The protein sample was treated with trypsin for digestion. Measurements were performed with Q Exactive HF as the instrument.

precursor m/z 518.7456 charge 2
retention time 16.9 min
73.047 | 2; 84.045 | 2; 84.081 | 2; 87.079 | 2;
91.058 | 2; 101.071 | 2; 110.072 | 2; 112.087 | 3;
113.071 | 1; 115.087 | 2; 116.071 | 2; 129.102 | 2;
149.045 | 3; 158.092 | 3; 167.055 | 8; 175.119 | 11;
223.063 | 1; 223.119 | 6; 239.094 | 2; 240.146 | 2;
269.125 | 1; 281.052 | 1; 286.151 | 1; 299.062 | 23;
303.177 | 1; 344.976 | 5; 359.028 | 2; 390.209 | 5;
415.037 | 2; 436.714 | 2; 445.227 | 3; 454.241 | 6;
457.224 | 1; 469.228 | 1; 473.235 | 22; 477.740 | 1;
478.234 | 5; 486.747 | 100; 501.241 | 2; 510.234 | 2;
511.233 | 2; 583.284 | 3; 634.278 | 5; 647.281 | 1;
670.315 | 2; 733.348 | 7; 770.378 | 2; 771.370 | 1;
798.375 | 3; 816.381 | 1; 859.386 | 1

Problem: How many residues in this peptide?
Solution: The peptide is 8 residues long.

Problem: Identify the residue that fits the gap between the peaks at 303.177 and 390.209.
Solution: gap=87.032; residue=serine (S); residue mass=87.032

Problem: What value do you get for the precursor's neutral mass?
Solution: Subtract 1.00728 from the m/z and multiply the result by 2: 1035.477 Da.

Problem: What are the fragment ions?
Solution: 175.119 -> y1; 303.177 -> y2; 390.209 -> y3; 634.278 -> y5; 733.348 -> y6; 445.227 -> y7(2+); 647.281 -> b5; 158.092 -> y1-NH3; 286.151 -> y2-NH3; 501.241 -> y4-H2O; 436.714 -> y7-NH3(2+); 240.146 -> b2-CH4SO; 454.241 -> b4-CH4SO; 583.284 -> b5-CH4SO; 670.315 -> b6-CH4SO; 798.375 -> b7-CH4SO; 486.747 -> p-CH4SO(2+); 510.234 -> p-NH3(2+); 84.045 -> Imm-E-H2O; 101.071 -> Imm-Q; 112.087 -> Imm-R-NH3

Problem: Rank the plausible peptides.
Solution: M[Oxidation]RVDESQR (prob. 99%)